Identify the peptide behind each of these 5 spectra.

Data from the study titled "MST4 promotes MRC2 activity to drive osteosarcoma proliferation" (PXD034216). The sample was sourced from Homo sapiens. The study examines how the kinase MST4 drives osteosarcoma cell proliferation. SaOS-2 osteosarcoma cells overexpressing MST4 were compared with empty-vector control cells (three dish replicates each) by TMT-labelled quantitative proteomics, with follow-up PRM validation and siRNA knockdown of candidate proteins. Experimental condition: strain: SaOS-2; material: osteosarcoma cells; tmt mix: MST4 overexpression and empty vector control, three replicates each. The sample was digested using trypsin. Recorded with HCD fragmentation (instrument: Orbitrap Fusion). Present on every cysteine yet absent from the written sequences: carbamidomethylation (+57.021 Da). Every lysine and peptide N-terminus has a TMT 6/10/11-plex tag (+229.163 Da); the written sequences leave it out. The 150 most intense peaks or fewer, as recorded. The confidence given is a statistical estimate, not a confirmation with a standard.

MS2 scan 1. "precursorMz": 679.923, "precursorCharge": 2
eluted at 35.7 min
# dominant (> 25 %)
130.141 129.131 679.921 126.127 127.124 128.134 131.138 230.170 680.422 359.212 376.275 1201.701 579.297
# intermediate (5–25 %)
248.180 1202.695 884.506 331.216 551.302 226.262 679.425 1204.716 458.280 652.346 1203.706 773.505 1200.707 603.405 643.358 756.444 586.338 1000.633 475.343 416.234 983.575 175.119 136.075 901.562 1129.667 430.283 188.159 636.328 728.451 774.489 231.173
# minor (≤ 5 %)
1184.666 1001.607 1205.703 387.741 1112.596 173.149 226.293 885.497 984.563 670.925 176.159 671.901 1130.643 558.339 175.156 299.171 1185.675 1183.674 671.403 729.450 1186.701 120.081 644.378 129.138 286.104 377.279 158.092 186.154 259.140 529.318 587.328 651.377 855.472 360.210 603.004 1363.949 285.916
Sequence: EVQGLQVK
Match confidence: 0.99
Could also be: none
Calculated monoisotopic mass: 1357.8335 Da | Share of listed intensity explained: 73% | Bond coverage: 7 of 7
Fragment ions: 126.13 [reporter] | 127.12 [reporter] | 128.13 [reporter] | 129.13 [reporter] | 129.14 [reporter] | 130.14 [reporter] | 131.14 [reporter] | 230.17 [intact tag] | 231.17 [intact tag iso1] | 299.17 [internal QGL] | 331.22 [a1] | 359.21 [b1] | 376.28 [y1] | 377.28 [y1 iso1] | 430.28 [a2] | 458.28 [b2] | 475.34 [y2] | 558.34 [a3] | 586.34 [b3] | 603.41 [y3] | 643.36 [b4] | 671.40 [p-NH3²⁺] | 671.90 [p-NH3²⁺ iso1] | 679.92 [p²⁺] | 680.42 [p²⁺ iso1] | 728.45 [a5] | 729.45 [a5 iso1] | 756.44 [b5] | 773.51 [y5] | 884.51 [b6] | 901.56 [y6] | 983.58 [b7] | 1000.63 [y7]

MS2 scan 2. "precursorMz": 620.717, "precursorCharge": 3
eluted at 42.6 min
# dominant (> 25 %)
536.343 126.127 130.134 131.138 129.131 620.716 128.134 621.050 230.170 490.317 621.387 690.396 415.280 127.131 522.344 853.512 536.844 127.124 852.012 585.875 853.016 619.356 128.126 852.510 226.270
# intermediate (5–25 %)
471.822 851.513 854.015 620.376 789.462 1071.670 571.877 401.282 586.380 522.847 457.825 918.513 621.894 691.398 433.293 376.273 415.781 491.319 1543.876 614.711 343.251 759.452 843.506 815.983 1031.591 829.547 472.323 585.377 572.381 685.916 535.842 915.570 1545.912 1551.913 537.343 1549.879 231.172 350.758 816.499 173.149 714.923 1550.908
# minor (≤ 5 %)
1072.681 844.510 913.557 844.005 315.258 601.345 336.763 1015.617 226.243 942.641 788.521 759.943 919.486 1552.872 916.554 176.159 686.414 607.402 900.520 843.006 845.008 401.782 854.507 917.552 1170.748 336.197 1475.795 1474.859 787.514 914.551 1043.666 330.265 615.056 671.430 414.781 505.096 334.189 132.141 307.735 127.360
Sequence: LKELEVAEGGK
Match confidence: 0.99
Could also be: none
Calculated monoisotopic mass: 1859.1336 Da | Share of listed intensity explained: 70% | Bond coverage: 9 of 10
Fragment ions: 126.13 [reporter] | 127.12 [reporter] | 127.13 [reporter] | 128.13 [reporter] | 128.13 [reporter] | 129.13 [reporter] | 130.13 [reporter] | 131.14 [reporter] | 132.14 [reporter iso1] | 230.17 [intact tag] | 231.17 [intact tag iso1] | 315.26 [a1] | 343.25 [b1] | 350.76 [b2²⁺] | 376.27 [y1] | 415.28 [b3²⁺] | 415.78 [b3²⁺ iso1] | 433.29 [y2] | 471.82 [b4²⁺] | 472.32 [b4²⁺ iso1] | 490.32 [y3] | 491.32 [y3 iso1] | 536.34 [b5²⁺] | 536.84 [b5²⁺ iso1] | 537.34 [b5²⁺ iso2] | 585.88 [b6²⁺] | 586.38 [b6²⁺ iso1] | 601.35 [y4-H2O] | 614.71 [p-H2O³⁺] | 620.72 [p³⁺] | 621.05 [p³⁺ iso1] | 621.39 [p³⁺ iso2] | 685.92 [b8²⁺] | 686.41 [b8²⁺ iso1] | 690.40 [y5] | 691.40 [y5 iso1] | 759.45 [y10²⁺] | 789.46 [y6] | 829.55 [b3] | 918.51 [y7] | 942.64 [b4] | 1031.59 [y8] | 1071.67 [b5] | 1072.68 [b5 iso1] | 1170.75 [b6]

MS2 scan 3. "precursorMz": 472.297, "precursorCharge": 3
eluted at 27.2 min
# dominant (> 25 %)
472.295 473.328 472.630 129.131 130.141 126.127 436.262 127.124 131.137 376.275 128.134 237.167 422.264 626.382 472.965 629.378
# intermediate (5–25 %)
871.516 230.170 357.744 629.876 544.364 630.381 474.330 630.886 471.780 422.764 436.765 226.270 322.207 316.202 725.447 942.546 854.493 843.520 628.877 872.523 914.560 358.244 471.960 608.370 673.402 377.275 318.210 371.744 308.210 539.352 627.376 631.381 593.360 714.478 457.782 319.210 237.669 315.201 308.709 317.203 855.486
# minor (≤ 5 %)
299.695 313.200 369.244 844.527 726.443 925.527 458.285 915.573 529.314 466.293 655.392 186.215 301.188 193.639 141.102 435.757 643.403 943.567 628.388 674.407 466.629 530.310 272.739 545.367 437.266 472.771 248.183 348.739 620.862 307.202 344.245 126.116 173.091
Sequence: RLGSVEAPK
Match confidence: 0.99
Could also be: none
Calculated monoisotopic mass: 1413.8709 Da | Share of listed intensity explained: 65% | Bond coverage: 6 of 8
Fragment ions: 126.12 [reporter] | 126.13 [reporter] | 127.12 [reporter] | 128.13 [reporter] | 129.13 [reporter] | 130.14 [reporter] | 131.14 [reporter] | 193.64 [b1²⁺] | 230.17 [intact tag] | 237.17 [y2²⁺] | 237.67 [y2²⁺ iso1] | 313.20 [b4-H2O²⁺] | 322.21 [b4²⁺] | 371.74 [b5²⁺] | 376.28 [y1] | 377.28 [y1 iso1] | 436.26 [b6²⁺] | 436.77 [b6²⁺ iso1] | 437.27 [b6²⁺ iso2] | 466.29 [p-H2O³⁺] | 466.63 [p-H2O³⁺ iso1] | 472.30 [p³⁺] | 472.63 [p³⁺ iso1] | 472.97 [p³⁺ iso2] | 539.35 [b3-NH3] | 544.36 [y3] | 545.37 [y3 iso1] | 626.38 [b4-NH3] | 643.40 [b4] | 655.39 [y4-H2O] | 673.40 [y4] | 674.41 [y4 iso1] | 725.45 [b5-NH3] | 843.52 [a6] | 844.53 [a6 iso1] | 854.49 [b6-NH3] | 871.52 [b6] | 872.52 [b6 iso1] | 914.56 [a7] | 925.53 [b7-NH3] | 942.55 [b7]

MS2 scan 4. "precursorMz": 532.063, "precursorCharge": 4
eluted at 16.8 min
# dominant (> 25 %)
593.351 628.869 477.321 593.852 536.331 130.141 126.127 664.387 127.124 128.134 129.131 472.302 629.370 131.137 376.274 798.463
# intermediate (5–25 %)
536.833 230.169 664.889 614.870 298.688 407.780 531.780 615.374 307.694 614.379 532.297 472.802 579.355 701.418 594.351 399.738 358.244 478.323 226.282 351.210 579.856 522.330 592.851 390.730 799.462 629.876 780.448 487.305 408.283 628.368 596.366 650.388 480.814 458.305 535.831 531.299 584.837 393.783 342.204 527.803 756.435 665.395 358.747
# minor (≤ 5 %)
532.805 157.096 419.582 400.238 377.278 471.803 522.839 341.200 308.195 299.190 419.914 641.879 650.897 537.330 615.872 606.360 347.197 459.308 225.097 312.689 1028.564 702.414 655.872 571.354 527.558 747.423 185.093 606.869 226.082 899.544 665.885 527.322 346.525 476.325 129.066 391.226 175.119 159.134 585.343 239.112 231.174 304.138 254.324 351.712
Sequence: QKVEQNAAPSHTK
Match confidence: 0.99
Could also be: none
Calculated monoisotopic mass: 2124.2260 Da | Share of listed intensity explained: 80% | Bond coverage: 11 of 12
Fragment ions: 126.13 [reporter] | 127.12 [reporter] | 128.13 [reporter] | 129.13 [reporter] | 130.14 [reporter] | 131.14 [reporter] | 157.10 [internal PS-CO] | 185.09 [internal PS] | 225.10 [internal SH] | 230.17 [intact tag] | 231.17 [intact tag iso1] | 239.11 [internal HT] | 298.69 [y3-H2O²⁺] | 299.19 [y3-H2O²⁺ iso1] | 307.69 [y3²⁺] | 308.20 [y3²⁺ iso1] | 342.20 [y4-H2O²⁺] | 351.21 [y4²⁺] | 351.71 [y4²⁺ iso1] | 358.24 [b2²⁺] | 358.75 [b2²⁺ iso1] | 376.27 [y1] | 377.28 [y1 iso1] | 390.73 [y5-H2O²⁺] | 391.23 [y5-NH3²⁺] | 399.74 [y5²⁺] | 400.24 [y5²⁺ iso1] | 407.78 [b3²⁺] | 408.28 [b3²⁺ iso1] | 459.31 [y2-H2O] | 472.30 [b4²⁺] | 472.80 [b4²⁺ iso1] | 477.32 [y2] | 478.32 [y2 iso1] | 527.32 [b5-H2O²⁺] | 527.56 [p-H2O⁴⁺] | 536.33 [b5²⁺] | 536.83 [b5²⁺ iso1] | 584.84 [b6-NH3²⁺] | 585.34 [b6-NH3²⁺ iso1] | 593.35 [b6²⁺] | 593.85 [b6²⁺ iso1] | 594.35 [b6²⁺ iso2] | 596.37 [y3-H2O] | 614.38 [y3] | 628.87 [b7²⁺] | 629.37 [b7²⁺ iso1] | 629.88 [b7²⁺ iso2] | 655.87 [b8-NH3²⁺] | 664.39 [b8²⁺] | 664.89 [b8²⁺ iso1] | 665.40 [b8²⁺ iso2] | 701.42 [y4] | 702.41 [y4 iso1] | 747.42 [b10-H2O²⁺] | 756.44 [b10²⁺] | 780.45 [y5-H2O] | 798.46 [y5] | 799.46 [y5 iso1]

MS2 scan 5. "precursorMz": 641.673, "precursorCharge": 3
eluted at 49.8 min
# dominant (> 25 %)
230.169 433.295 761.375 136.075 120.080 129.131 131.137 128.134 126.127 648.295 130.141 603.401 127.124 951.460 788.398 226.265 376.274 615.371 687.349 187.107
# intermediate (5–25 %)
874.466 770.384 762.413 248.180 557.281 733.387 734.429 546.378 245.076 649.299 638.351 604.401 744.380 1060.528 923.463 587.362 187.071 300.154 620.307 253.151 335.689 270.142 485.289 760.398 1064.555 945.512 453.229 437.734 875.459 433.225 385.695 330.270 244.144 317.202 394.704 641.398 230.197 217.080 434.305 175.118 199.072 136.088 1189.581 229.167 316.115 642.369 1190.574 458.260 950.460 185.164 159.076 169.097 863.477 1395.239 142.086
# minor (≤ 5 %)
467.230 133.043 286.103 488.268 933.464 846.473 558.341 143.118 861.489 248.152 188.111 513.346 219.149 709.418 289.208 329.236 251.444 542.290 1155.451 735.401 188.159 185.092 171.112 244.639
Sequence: GNSCILADEMGLGK
Match confidence: 0.99
Could also be: none
Calculated monoisotopic mass: 1922.0007 Da | Share of listed intensity explained: 54% | Bond coverage: 11 of 13
Fragment ions: 126.13 [reporter] | 127.12 [reporter] | 128.13 [reporter] | 129.13 [reporter] | 130.14 [reporter] | 131.14 [reporter] | 133.04 [imm(C(cam))] | 230.17 [intact tag] | 300.15 [internal LAD] | 316.12 [internal ADE] | 376.27 [y1] | 433.30 [y2] | 488.27 [b3] | 546.38 [y3] | 603.40 [y4] | 604.40 [y4 iso1] | 638.35 [y10²⁺] | 648.30 [b4] | 649.30 [b4 iso1] | 733.39 [a5] | 734.43 [y5] | 761.38 [b5] | 846.47 [y6-NH3] | 863.48 [y6] | 874.47 [b6] | 945.51 [b7] | 1060.53 [b8] | 1189.58 [b9] | 1190.57 [b9 iso1]